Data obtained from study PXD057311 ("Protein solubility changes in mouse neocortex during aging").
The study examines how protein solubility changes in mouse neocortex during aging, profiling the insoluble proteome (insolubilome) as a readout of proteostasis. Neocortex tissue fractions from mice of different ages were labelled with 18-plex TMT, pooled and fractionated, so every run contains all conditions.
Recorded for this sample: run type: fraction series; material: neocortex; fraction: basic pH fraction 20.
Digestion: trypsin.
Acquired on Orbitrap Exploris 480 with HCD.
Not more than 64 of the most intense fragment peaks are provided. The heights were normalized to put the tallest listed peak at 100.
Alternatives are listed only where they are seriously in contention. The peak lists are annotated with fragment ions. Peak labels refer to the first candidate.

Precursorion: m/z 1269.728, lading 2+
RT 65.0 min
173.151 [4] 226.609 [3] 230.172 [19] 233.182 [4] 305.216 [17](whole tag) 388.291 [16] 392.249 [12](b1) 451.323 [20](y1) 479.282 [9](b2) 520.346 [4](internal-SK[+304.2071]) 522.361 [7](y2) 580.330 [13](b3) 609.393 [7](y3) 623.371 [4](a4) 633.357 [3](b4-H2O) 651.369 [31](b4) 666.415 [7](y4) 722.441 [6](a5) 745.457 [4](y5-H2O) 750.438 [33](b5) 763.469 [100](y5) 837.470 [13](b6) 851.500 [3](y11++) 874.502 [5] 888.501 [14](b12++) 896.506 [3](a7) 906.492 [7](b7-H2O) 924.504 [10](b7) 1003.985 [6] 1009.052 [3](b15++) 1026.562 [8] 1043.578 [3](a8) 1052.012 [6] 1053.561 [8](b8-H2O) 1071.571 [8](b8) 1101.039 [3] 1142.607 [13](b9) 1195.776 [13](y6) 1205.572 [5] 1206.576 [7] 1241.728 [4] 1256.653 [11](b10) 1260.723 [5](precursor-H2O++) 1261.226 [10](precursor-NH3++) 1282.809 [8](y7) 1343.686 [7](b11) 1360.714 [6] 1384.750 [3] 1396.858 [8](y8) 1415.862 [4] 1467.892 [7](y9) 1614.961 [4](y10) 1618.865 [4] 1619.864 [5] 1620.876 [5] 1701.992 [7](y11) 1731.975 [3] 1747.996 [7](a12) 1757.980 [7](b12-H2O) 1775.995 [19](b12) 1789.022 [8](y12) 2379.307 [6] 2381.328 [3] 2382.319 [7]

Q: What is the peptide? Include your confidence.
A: [+304.2071]-SSTAVSSFANSK[+304.2071]PGSAK[+304.2071] [99%]